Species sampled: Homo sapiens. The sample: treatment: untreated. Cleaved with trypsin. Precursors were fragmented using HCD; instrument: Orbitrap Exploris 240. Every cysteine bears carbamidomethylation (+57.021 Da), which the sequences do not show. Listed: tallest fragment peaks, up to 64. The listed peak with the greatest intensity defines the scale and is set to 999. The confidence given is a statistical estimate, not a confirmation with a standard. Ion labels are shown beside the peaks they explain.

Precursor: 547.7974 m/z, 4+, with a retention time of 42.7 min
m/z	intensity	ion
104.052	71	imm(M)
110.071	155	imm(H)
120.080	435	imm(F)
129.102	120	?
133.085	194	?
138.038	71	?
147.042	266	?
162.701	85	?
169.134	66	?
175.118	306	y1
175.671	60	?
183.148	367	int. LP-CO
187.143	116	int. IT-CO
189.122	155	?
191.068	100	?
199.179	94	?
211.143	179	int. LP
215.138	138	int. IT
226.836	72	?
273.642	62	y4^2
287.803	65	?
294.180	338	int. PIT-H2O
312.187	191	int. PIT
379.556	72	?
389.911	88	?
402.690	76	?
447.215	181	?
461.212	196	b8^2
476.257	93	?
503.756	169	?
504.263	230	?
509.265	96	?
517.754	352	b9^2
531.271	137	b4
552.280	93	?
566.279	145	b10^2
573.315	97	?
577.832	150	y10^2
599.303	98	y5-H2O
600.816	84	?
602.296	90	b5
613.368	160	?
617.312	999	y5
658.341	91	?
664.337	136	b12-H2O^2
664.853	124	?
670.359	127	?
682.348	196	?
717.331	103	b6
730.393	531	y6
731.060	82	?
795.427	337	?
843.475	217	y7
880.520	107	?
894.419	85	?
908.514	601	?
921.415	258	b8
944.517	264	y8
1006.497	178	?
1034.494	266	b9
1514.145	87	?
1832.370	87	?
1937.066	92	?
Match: RKMDADGFLPITLIASFHR
Confidence: firm
Chemical formula: C99H158N28O26S
Monoisotopic mass: 2187.1623 Da
Precursor mass error: -0.8 ppm
Backbone bonds with an ion: 12 of 18
Neutral mass: 2187.160 Da
Residues whose order the peaks leave open: R1-D4, G7-F8, S16-H18